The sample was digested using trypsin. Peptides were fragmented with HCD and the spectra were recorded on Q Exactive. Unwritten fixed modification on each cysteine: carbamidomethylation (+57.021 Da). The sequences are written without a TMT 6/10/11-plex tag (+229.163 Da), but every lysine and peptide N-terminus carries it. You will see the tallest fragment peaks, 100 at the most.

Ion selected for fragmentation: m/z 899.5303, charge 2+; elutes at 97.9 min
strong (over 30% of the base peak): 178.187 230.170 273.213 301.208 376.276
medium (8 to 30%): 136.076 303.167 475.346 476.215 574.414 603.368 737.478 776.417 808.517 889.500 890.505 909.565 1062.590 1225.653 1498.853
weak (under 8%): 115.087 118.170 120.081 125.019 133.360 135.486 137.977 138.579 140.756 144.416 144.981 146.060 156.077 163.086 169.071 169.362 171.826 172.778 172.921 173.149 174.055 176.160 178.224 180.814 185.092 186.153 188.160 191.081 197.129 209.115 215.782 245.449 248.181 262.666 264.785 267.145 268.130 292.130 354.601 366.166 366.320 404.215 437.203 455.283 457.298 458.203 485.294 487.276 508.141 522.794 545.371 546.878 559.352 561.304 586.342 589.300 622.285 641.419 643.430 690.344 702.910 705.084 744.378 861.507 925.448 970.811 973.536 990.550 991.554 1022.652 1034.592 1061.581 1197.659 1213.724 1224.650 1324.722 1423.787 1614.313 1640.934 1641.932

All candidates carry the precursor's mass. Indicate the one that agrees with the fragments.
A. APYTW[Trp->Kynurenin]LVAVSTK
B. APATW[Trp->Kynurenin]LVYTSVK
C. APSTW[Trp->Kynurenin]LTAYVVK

C (APSTW[Trp->Kynurenin]LTAYVVK). Matches among the b and y ions: 2 for A, 3 for B and 16 for C.

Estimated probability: 0.90
Assignments:
136.08	imm(Y)
230.17	intact tag
273.21	a1
301.21	b1
376.28	y1
455.28	y6++
457.30	a3
475.35	y2
476.22	int PSTW[Trp->Kynurenin]
485.29	b3
574.41	y3
586.34	b4
589.30	int PSTW[Trp->Kynurenin]L
690.34	int PSTW[Trp->Kynurenin]LT
737.48	y4
776.42	b5
808.52	y5
861.51	a6
889.50	b6
890.51	b6 isotope
909.57	y6
990.55	b7
1022.65	y7
1061.58	b8
1224.65	b9